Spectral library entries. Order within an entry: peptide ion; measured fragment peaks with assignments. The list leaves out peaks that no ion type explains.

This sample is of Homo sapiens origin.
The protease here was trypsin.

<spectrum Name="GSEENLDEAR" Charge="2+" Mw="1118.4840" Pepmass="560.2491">
<peak_list>
  <ion x="145.060" intensity="144" annotation="b2"/>
  <ion x="175.119" intensity="408" annotation="y1"/>
  <ion x="246.155" intensity="347" annotation="y2"/>
  <ion x="256.092" intensity="240" annotation="b3-H2O"/>
  <ion x="375.195" intensity="372" annotation="y3"/>
  <ion x="490.224" intensity="1000" annotation="y4"/>
  <ion x="603.310" intensity="507" annotation="y5"/>
  <ion x="700.319" intensity="174" annotation="y6-NH3"/>
  <ion x="717.349" intensity="956" annotation="y6"/>
  <ion x="828.380" intensity="143" annotation="y7-H2O"/>
  <ion x="846.391" intensity="852" annotation="y7"/>
  <ion x="975.435" intensity="211" annotation="y8"/>
</peak_list>
</spectrum>
Assignment confidence: confident, 99%

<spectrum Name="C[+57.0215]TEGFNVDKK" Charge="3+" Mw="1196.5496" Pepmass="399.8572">
<peak_list>
  <ion x="147.112" intensity="444" annotation="y1"/>
  <ion x="203.102" intensity="213" annotation="TE-CO internal"/>
  <ion x="231.097" intensity="179" annotation="TE internal"/>
  <ion x="234.090" intensity="278" annotation="a2"/>
  <ion x="244.128" intensity="207" annotation="DK internal"/>
  <ion x="257.196" intensity="194" annotation="y2-H2O"/>
  <ion x="262.085" intensity="234" annotation="b2"/>
  <ion x="275.207" intensity="1000" annotation="y2"/>
  <ion x="373.116" intensity="131" annotation="b3-H2O"/>
  <ion x="390.233" intensity="869" annotation="y3"/>
  <ion x="430.133" intensity="252" annotation="b4-H2O"/>
  <ion x="448.146" intensity="459" annotation="b4"/>
  <ion x="459.736" intensity="146" annotation="y8-H2O^2"/>
  <ion x="460.230" intensity="178" annotation="y8-NH3^2"/>
  <ion x="489.302" intensity="565" annotation="y4"/>
  <ion x="586.317" intensity="430" annotation="y5-NH3"/>
  <ion x="603.347" intensity="429" annotation="y5"/>
  <ion x="807.433" intensity="527" annotation="y7"/>
</peak_list>
</spectrum>
Assignment confidence: confident, 99%

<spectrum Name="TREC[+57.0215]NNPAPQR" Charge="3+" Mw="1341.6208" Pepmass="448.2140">
<peak_list>
  <ion x="141.102" intensity="34" annotation="PA-CO internal"/>
  <ion x="169.097" intensity="34" annotation="PA internal"/>
  <ion x="175.118" intensity="148" annotation="y1"/>
  <ion x="200.618" intensity="27" annotation="y3^2"/>
  <ion x="226.118" intensity="43" annotation="PQ internal"/>
  <ion x="241.129" intensity="50" annotation="b2-NH3"/>
  <ion x="258.156" intensity="37" annotation="b2"/>
  <ion x="286.149" intensity="25" annotation="y2-NH3"/>
  <ion x="382.218" intensity="26" annotation="y3-H2O"/>
  <ion x="383.202" intensity="75" annotation="y3-NH3"/>
  <ion x="387.199" intensity="31" annotation="b3"/>
  <ion x="400.229" intensity="1000" annotation="y3"/>
  <ion x="471.265" intensity="160" annotation="y4"/>
  <ion x="519.232" intensity="25" annotation="a4"/>
  <ion x="547.227" intensity="76" annotation="b4"/>
  <ion x="568.318" intensity="645" annotation="y5"/>
  <ion x="633.273" intensity="38" annotation="a5"/>
  <ion x="661.269" intensity="293" annotation="b5"/>
  <ion x="747.315" intensity="58" annotation="a6"/>
  <ion x="758.285" intensity="269" annotation="b6-NH3"/>
  <ion x="775.311" intensity="733" annotation="b6"/>
  <ion x="872.366" intensity="21" annotation="b7"/>
</peak_list>
</spectrum>
Assignment confidence: confident, 99%